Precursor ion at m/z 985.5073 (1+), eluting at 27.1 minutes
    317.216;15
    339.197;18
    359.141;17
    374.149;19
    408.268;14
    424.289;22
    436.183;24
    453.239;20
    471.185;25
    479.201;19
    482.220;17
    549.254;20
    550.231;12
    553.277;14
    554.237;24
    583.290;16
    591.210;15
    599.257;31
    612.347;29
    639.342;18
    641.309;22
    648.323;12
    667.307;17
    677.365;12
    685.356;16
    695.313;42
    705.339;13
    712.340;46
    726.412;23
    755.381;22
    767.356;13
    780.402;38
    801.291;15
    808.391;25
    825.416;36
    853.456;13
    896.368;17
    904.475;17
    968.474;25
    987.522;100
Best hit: MQNPQILAA (confident)
Modifications: none; Elemental formula: C42H72N12O13S; Calculated monoisotopic mass: 984.5063 Da; Precursor mass error: -6.3 ppm; Matched intensity: 31%; Bond coverage: 5 of 8; Source protein: Nucleosome assembly protein 1-like 1 (NAP1L1, P55209); Species: Homo sapiens; Observed mass: 984.500 Da
Ion assignments:
ion	m/z
y7+	726.412
b3+	374.149
b5+	599.257
b6+	712.340
b7+	825.416
b6-NH3+	695.313
b7-NH3+	808.391
parent-NH3+	968.474
int(PQI)	339.197
int(NPQI)	453.239

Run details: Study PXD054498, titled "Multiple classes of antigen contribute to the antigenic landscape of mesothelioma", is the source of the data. The sample was taken from Homo sapiens. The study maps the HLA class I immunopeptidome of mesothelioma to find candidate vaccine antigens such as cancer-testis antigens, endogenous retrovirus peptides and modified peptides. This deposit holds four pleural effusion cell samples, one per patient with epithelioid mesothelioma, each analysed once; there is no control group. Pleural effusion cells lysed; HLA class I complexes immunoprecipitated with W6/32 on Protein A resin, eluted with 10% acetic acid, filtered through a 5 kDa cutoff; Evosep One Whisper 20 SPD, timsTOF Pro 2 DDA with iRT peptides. Sample details: material: pleural effusion cells; clinical group: epithelioid malignant pleural mesothelioma; extract: HLA class I peptides (W6/32 immunoprecipitation). Was there a digestion step? No, the peptides were measured without protease treatment. The experiment used Bruker Daltonics timsTOF series as its mass spectrometer.